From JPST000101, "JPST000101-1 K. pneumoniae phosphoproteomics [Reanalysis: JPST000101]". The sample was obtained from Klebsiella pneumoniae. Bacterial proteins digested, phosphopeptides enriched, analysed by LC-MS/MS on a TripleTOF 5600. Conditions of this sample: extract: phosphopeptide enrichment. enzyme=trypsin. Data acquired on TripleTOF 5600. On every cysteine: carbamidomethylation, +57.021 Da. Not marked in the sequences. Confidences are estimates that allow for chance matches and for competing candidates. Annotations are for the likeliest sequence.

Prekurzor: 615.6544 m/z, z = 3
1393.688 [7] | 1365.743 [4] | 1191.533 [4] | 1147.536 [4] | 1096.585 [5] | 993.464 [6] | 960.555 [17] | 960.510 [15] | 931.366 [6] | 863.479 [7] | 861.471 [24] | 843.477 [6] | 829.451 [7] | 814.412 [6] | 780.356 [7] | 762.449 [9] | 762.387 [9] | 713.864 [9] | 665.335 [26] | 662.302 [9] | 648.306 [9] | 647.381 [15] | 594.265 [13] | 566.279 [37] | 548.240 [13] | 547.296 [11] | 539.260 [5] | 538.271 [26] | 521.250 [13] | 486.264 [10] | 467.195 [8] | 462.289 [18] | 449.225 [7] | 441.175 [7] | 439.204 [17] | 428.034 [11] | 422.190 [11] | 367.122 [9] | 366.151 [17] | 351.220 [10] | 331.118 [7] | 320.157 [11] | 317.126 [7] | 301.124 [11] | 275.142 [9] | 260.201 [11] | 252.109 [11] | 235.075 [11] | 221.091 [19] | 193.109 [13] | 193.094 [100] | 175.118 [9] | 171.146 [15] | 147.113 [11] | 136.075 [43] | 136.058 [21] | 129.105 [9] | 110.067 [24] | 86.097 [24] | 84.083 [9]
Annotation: y1 = 147.11 | y2 = 260.20 | y4 = 462.29 | y6 = 647.38 | y7 = 762.39 | y8 = 861.47 | y9 = 960.56 | y13 2+ = 713.86 | b2 = 221.09 | b3 = 320.16 | b12-NH3 2+ = 648.31 | a2 = 193.09 | internal-NNH = 366.15 | immonium L/I = 86.10 | immonium Y = 136.08
Plausible peptides:
  GYVVTNNHVVDNATTIK [99%]
Modifications: none; Elemental formula: C80H129N23O27; Monoisotopic mass: 1843.9428 Da; Error: -0.8 ppm; Explained intensity: 41%; Observed mass: 1843.941 Da; Stretches of unproven order: G1-Y2, T5-H8, N12-A13